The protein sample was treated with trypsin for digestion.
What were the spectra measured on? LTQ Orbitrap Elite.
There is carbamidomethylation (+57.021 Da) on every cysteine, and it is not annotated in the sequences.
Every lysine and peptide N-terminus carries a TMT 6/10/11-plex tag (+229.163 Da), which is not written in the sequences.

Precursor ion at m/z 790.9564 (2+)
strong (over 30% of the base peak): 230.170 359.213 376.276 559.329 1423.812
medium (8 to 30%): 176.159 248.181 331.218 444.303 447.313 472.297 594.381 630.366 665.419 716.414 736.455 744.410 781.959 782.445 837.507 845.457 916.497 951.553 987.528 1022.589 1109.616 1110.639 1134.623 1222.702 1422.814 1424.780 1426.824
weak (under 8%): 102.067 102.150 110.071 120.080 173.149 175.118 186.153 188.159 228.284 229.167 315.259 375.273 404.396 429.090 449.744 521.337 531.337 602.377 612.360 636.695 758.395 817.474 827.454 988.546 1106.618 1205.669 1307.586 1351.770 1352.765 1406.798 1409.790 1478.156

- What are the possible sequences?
  #1 ELSANTAAFAK: firm, 99%

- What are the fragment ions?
  230.170 -> whole tag | 359.213 -> b1 | 376.276 -> y1 | 559.329 -> b3 | 447.313 -> y2 | 331.218 -> a1 | 594.381 -> y3 | 472.297 -> b2 | 845.457 -> b6 | 1109.616 -> y9 | 987.528 -> b8 | 665.419 -> y4 | 916.497 -> b7 | 782.445 -> parent-NH3++ | 736.455 -> y5 | 630.366 -> b4 | 744.410 -> b5 | 837.507 -> y6 | 1222.702 -> y10 | 951.553 -> y7 | 444.303 -> a2 | 716.414 -> a5 | 1022.589 -> y8 | 781.959 -> parent-H2O++ | 531.337 -> a3 | 1205.669 -> y10-NH3 | 120.080 -> immonium F | 612.360 -> b4-H2O | 827.454 -> b6-H2O

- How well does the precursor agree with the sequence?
  The deviation from the calculated m/z of 790.9561 is +0.4 ppm.